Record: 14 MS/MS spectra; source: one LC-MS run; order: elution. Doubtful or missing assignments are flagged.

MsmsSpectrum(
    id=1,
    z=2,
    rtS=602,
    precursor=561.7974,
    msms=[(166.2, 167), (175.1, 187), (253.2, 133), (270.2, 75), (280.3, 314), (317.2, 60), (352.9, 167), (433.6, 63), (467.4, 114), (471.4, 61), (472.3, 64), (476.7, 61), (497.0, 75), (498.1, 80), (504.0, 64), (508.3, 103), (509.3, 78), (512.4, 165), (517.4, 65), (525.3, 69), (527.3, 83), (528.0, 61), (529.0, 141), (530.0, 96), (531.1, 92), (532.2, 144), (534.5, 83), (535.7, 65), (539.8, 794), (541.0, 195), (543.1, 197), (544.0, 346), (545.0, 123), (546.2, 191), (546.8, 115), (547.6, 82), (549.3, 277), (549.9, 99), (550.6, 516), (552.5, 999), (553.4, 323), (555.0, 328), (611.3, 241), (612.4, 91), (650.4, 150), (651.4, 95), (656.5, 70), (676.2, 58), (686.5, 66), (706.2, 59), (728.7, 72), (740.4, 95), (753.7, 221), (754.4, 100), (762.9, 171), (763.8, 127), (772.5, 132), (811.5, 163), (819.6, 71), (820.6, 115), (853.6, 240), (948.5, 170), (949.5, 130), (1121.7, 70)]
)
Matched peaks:
175.1 y1
253.2 b2-17
270.2 b2
512.4 b4
552.5 precursor-18^2
611.3 y5
612.4 y5 13C
656.5 b6
740.4 y6
819.6 b7
853.6 y7
948.5 b8
949.5 b8 13C
Plausible peptides:
- IRIESGYER (85%)

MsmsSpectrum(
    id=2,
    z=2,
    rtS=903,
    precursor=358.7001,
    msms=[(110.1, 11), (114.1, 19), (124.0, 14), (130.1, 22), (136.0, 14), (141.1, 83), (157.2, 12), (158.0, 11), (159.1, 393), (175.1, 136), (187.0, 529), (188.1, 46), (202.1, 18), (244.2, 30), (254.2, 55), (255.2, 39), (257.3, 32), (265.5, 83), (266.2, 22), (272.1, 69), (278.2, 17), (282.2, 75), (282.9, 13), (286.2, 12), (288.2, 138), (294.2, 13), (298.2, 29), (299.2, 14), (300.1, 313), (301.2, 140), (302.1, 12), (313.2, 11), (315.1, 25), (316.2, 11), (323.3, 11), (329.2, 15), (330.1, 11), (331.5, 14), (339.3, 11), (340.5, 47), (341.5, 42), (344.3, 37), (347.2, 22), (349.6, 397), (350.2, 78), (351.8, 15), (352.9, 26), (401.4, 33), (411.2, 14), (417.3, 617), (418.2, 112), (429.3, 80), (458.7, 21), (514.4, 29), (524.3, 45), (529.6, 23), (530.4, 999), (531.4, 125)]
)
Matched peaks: none made
Plausible peptides: no reliable match

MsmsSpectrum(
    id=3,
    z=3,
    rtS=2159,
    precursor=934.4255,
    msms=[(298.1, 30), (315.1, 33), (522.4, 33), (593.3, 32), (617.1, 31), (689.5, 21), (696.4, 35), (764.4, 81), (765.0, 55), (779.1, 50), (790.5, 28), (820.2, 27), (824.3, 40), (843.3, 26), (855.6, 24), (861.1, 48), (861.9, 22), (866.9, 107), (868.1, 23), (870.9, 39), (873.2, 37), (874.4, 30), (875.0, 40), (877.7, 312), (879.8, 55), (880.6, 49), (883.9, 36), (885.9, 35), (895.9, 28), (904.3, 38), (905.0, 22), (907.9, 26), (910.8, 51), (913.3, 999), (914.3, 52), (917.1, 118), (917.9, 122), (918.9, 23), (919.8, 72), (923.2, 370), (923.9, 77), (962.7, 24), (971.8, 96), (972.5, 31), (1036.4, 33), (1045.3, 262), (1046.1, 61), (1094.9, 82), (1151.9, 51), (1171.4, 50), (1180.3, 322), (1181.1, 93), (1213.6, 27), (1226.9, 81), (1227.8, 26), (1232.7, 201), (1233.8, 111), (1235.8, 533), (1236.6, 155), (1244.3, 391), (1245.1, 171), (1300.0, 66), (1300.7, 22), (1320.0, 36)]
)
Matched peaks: none made
Plausible peptides: no peptide assigned

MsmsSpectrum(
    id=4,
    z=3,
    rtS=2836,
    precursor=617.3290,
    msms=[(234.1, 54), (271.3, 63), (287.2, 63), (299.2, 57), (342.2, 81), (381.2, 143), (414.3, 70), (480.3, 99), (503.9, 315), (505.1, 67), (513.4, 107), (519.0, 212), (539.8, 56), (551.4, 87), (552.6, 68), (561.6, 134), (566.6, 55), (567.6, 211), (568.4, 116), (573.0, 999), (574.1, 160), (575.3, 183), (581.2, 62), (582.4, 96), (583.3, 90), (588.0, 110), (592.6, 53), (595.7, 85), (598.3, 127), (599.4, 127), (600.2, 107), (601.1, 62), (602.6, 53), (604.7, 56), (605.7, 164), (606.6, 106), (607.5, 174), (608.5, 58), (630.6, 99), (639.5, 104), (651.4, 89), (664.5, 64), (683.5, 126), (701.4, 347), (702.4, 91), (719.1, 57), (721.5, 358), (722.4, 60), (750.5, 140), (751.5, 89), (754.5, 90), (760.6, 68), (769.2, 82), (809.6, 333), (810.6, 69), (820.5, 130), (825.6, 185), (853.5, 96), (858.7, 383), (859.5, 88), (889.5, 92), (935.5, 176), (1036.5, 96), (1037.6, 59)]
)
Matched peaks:
287.2 b5^2
503.9 y9^2
595.7 y11^2
639.5 y12^2
825.6 y15^2
935.5 y8
Plausible peptides:
- SIFPKSIAASLEC(cam)AVEK (40%)

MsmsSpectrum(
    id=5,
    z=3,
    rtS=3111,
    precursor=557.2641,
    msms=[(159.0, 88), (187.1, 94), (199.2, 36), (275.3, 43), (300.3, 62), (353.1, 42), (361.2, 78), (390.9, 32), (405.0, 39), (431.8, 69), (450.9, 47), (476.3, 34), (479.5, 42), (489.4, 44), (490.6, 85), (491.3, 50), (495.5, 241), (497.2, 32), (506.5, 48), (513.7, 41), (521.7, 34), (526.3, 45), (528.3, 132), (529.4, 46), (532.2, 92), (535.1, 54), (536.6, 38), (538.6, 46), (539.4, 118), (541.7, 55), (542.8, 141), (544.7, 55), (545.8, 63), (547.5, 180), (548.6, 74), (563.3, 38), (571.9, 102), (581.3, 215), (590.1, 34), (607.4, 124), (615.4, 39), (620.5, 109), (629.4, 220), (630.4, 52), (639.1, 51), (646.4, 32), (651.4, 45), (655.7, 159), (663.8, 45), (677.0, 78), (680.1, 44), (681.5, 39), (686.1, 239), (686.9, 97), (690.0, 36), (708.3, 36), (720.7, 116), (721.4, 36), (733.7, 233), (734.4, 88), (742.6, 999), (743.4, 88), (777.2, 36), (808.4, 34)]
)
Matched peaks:
300.3 b2
490.6 y3
547.5 y4
548.6 y4 13C
655.7 b11^2
686.1 y11^2
733.7 y6 or y12-18^2
742.6 y12^2
Plausible peptides:
- WLM(ox)NFTKADGEWR (65%)

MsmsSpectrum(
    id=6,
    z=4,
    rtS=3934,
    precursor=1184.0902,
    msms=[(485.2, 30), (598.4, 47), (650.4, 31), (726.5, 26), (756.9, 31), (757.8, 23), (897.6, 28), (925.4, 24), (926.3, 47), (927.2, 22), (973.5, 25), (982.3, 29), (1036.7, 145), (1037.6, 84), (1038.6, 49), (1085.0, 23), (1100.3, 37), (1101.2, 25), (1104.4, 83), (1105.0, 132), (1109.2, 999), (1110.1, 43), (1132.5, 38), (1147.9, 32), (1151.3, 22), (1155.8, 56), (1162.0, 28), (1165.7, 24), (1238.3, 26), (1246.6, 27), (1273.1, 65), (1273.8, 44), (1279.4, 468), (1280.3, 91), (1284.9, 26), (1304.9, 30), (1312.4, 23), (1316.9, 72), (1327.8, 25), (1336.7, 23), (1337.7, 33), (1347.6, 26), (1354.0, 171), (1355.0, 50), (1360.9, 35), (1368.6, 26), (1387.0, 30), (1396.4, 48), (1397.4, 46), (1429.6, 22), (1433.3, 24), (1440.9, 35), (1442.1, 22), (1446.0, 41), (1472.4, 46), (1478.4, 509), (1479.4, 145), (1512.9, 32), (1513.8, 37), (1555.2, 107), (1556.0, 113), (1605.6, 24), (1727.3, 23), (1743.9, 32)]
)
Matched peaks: none made
Plausible peptides: none found

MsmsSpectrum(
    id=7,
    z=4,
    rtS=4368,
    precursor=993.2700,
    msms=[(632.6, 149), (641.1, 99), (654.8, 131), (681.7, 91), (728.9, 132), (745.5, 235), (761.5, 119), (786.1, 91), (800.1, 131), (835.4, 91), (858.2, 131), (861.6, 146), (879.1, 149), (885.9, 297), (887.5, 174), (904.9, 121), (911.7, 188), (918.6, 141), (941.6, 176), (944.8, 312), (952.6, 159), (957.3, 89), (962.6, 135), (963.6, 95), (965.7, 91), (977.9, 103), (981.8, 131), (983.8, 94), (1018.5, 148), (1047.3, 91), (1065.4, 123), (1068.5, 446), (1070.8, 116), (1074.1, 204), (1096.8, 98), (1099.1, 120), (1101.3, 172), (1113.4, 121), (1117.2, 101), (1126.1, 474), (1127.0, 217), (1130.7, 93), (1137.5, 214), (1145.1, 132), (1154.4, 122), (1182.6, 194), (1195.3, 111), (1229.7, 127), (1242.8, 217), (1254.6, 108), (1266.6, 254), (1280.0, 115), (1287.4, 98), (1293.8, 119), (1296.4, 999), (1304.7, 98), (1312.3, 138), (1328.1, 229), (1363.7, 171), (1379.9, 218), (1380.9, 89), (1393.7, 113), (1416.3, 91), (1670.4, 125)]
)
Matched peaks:
632.6 y5
745.5 y6
944.8 y8
1068.5 y19^2
1126.1 y20^2
1242.8 b23^2
1296.4 y23^2
1379.9 b13
1380.9 b13 13C
Plausible peptides:
- KLANDPNLTLVEAPMLDPNVQPLTAEQLQALQEEAR (90%)

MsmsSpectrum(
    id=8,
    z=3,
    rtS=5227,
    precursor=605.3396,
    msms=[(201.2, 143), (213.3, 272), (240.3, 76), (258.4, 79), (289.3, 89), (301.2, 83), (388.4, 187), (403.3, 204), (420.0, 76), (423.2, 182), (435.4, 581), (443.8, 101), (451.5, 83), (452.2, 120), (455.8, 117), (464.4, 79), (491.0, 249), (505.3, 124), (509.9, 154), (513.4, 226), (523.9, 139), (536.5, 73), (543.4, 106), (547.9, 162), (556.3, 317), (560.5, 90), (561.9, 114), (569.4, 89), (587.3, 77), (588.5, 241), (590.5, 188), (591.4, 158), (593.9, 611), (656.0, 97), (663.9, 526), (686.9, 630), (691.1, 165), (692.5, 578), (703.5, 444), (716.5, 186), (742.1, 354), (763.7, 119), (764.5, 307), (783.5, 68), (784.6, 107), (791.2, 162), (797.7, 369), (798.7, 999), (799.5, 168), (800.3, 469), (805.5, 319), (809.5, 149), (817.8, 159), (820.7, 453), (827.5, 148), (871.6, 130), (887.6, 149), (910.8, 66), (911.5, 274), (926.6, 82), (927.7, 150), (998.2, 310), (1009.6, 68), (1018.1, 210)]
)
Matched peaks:
435.4 y3
455.8 b8^2
505.3 b9^2
536.5 b5-17
692.5 y5
797.7 b7
800.3 y13^2
805.5 y6
820.7 b14^2
910.8 b8
1009.6 b9
Plausible peptides:
- NTVTHLMIVLQEFLR (45%)

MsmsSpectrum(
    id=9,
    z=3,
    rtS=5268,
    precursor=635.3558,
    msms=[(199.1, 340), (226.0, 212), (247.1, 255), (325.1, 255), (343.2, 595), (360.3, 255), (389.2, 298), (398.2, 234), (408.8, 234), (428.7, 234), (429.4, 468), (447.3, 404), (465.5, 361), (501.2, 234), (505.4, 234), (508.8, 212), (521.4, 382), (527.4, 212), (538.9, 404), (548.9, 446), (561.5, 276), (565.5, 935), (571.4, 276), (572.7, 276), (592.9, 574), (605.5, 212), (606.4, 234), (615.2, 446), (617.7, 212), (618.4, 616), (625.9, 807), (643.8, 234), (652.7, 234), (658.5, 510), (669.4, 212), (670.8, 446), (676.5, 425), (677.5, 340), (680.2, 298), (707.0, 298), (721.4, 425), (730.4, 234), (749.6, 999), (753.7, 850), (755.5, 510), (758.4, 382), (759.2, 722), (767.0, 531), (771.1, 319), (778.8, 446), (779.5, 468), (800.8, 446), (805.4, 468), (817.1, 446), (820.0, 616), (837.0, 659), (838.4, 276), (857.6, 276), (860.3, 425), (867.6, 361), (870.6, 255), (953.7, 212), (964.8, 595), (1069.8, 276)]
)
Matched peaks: none made
Plausible peptides: no confident match

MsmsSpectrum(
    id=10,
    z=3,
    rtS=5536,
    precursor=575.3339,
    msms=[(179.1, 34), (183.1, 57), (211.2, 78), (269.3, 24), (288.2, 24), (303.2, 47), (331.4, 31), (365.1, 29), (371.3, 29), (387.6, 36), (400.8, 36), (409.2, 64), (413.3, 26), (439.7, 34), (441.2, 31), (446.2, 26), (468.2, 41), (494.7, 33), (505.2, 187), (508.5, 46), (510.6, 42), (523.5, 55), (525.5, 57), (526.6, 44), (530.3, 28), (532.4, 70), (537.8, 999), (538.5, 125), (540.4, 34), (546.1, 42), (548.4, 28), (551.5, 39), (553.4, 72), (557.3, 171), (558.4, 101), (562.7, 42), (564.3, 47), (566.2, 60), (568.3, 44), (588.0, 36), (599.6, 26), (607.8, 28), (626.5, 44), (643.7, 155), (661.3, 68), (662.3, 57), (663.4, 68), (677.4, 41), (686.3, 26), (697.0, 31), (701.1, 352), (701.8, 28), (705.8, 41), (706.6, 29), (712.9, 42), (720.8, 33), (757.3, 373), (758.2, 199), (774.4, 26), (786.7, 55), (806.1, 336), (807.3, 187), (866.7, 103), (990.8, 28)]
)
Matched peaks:
183.1 a2
211.2 b2
409.2 y3
494.7 y8^2
505.2 y13^3
537.8 y14^3
551.5 y9^2
607.8 y10^2
643.7 y11^2
661.3 y5
701.1 y12^2
757.3 y13^2
774.4 y6
806.1 y14^2
Plausible peptides:
- IPLDALLTLLHDFSR (90%)

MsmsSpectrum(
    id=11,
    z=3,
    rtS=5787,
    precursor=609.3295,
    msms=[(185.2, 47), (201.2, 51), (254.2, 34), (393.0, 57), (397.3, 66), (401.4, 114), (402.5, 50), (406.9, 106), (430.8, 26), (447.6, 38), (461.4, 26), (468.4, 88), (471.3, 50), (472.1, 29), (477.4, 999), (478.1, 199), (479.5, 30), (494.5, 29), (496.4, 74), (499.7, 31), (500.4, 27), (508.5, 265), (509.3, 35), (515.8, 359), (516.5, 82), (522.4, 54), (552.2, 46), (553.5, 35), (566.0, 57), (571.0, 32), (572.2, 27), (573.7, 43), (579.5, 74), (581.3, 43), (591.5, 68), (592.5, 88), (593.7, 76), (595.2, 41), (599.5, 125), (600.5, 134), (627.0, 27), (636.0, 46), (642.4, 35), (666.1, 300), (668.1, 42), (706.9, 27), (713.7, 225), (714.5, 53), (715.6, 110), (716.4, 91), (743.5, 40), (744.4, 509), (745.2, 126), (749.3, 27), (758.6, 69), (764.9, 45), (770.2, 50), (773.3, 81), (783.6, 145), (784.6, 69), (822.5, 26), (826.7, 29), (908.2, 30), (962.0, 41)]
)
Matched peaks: none made
Plausible peptides: no peptide assigned

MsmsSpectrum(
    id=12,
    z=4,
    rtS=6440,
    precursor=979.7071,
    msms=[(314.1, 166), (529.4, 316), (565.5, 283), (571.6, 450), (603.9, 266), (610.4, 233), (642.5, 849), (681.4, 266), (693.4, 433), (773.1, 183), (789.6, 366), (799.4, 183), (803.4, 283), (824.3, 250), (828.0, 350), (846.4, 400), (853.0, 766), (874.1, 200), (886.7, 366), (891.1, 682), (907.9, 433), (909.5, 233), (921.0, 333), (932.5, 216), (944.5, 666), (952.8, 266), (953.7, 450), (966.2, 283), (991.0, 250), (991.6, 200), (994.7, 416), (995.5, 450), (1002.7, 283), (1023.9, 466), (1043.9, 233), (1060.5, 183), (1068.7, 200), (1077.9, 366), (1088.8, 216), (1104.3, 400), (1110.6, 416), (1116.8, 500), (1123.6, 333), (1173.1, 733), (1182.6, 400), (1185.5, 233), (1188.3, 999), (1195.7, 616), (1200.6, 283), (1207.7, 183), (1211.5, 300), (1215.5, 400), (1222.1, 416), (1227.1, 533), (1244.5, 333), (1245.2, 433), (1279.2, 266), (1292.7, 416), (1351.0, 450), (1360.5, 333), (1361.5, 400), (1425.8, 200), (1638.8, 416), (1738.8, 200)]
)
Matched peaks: none made
Plausible peptides: not identified

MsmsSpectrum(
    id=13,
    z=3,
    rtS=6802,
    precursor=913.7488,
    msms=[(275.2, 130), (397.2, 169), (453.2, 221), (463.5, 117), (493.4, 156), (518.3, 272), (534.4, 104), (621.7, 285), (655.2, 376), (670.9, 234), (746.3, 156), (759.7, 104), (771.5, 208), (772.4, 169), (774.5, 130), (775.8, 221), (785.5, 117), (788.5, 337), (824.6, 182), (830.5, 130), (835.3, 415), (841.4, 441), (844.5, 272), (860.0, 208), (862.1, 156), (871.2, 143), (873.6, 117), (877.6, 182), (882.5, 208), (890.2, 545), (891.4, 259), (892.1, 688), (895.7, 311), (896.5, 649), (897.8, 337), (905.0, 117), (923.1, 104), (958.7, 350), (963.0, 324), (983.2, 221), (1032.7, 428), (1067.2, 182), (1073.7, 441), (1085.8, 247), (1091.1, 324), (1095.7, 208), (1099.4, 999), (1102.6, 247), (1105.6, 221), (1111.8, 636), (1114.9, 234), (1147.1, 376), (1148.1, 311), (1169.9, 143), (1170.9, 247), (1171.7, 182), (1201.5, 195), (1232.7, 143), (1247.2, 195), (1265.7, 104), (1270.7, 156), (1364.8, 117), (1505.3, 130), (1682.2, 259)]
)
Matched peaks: none made
Plausible peptides: unidentified

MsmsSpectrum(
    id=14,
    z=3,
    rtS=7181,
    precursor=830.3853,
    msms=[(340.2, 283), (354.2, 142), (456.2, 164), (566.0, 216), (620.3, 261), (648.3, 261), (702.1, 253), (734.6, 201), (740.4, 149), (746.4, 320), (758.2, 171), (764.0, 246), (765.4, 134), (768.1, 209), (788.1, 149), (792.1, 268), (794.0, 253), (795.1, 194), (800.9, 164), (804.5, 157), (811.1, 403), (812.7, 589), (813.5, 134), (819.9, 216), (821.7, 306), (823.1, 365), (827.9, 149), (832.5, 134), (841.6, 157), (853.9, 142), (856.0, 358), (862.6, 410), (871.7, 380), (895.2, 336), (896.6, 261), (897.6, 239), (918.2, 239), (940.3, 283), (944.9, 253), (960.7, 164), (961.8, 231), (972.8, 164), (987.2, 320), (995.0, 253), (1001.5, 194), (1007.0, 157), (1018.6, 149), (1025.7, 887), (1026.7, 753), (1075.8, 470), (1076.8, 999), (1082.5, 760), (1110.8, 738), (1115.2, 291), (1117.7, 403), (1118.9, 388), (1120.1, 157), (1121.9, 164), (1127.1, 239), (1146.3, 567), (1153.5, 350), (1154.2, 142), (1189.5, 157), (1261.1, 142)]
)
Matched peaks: none made
Plausible peptides: not identified

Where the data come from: Sample: Trypanosoma brucei brucei TREU927. Conditions of this sample: strain: TREU927; material: affinity-purified mitoribosomal small subunit assembly intermediate. Proteolytic enzyme: trypsin. Acquisition instrument: LTQ Orbitrap Elite. MS2 resolution: low (0.5 m/z tolerance).